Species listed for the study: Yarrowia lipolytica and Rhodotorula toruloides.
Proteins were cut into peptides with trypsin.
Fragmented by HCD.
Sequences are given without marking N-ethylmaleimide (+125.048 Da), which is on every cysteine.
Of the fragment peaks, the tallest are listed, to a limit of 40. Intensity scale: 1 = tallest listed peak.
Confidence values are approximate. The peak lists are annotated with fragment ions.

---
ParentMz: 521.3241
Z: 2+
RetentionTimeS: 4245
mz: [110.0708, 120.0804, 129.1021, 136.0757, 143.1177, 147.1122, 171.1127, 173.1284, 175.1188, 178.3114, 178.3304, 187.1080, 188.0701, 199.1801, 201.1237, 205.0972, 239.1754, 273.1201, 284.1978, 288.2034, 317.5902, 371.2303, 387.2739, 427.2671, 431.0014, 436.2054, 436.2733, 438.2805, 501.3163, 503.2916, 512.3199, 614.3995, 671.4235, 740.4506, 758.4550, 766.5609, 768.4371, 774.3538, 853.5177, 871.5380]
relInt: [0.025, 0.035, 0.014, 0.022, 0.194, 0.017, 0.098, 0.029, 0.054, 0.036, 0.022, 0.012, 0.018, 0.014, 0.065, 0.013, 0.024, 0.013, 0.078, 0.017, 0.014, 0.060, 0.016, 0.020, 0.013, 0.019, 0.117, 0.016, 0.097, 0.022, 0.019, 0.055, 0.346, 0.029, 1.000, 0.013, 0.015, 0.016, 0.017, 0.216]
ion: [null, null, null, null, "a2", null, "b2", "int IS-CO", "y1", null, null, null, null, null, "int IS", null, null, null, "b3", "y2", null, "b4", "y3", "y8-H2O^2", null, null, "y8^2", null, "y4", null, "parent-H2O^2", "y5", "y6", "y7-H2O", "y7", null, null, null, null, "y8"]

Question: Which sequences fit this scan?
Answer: GLISGLNVLR, probability 99%

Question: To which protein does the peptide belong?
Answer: Heat shock protein 70 family (AAT19DRAFT_9983, A0A2T0A1H5, Rhodotorula toruloides), residues 161 to 170 (other genes whose proteins hold it: 3).